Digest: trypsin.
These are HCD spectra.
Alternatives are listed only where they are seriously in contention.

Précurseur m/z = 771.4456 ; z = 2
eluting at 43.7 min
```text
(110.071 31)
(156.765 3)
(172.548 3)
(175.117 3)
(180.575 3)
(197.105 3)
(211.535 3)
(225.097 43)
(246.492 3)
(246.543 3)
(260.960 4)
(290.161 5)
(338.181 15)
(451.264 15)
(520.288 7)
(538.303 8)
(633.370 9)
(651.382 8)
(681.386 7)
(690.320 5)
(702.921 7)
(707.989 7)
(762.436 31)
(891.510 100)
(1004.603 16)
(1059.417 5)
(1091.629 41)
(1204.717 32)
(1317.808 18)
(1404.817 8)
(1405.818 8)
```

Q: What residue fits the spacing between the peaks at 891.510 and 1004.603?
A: gap=113.093; residue=leucine or isoleucine (L/I); residue mass=113.084

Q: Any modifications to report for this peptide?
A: No, none.

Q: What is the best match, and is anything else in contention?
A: HSILSLPIHVQAAR
P(correct): 0.99
Other contenders: none close

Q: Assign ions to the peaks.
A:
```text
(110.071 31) imm H
(156.765 3) ?
(172.548 3) ?
(175.117 3) y1
(180.575 3) ?
(197.105 3) a2
(211.535 3) ?
(225.097 43) b2
(246.492 3) ?
(246.543 3) ?
(260.960 4) ?
(290.161 5) ?
(338.181 15) b3
(451.264 15) b4
(520.288 7) b5-H2O
(538.303 8) b5
(633.370 9) b6-H2O
(651.382 8) b6
(681.386 7) y6
(690.320 5) ?
(702.921 7) y13^2
(707.989 7) ?
(762.436 31) prec-H2O^2
(891.510 100) y8
(1004.603 16) y9
(1059.417 5) ?
(1091.629 41) y10
(1204.717 32) y11
(1317.808 18) y12
(1404.817 8) y13
(1405.818 8) y13 isotope
```